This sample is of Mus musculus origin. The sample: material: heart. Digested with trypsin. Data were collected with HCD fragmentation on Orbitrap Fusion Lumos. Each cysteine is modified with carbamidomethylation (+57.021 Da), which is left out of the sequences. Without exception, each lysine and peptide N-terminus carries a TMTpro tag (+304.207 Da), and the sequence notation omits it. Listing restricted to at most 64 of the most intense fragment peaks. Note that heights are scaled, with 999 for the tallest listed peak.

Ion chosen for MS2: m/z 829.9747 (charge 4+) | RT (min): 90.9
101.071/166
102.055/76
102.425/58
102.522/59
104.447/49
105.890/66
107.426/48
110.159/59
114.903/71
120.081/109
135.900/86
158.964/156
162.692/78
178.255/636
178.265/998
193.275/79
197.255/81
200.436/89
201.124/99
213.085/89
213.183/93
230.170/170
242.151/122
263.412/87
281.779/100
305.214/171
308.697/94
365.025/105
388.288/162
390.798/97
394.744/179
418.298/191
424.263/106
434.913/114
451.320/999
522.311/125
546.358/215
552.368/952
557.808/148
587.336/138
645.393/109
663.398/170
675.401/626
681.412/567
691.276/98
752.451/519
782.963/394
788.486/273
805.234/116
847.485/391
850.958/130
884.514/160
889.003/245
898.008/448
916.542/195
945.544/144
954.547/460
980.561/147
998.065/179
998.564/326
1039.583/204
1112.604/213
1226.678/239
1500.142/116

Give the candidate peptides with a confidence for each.
IQELQSEKETLSTQLDLAETK
Est. probability: 99%

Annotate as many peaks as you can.
- 101.07: immonium Q
- 102.06: immonium E
- 201.12: internal LS
- 242.15: internal LQ
- 305.21: whole tag
- 418.30: b1
- 424.26: y5-H2O(2+)
- 451.32: y1
- 546.36: b2
- 552.37: y2
- 663.40: y3-H2O
- 675.40: b3
- 681.41: y3
- 752.45: y4
- 782.96: b8(2+)
- 788.49: b4
- 847.49: b9(2+)
- 889.00: b10-H2O(2+)
- 898.01: b10(2+)
- 916.54: b5
- 945.54: b11-H2O(2+)
- 954.55: b11(2+)
- 980.56: y6
- 998.07: b12(2+)
- 998.56: b12(2+) iso1
- 1039.58: b13-H2O(2+)
- 1226.68: b16(2+)

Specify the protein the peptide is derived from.
Rho-associated protein kinase 1 (Rock1, P70335), residues 878 to 898.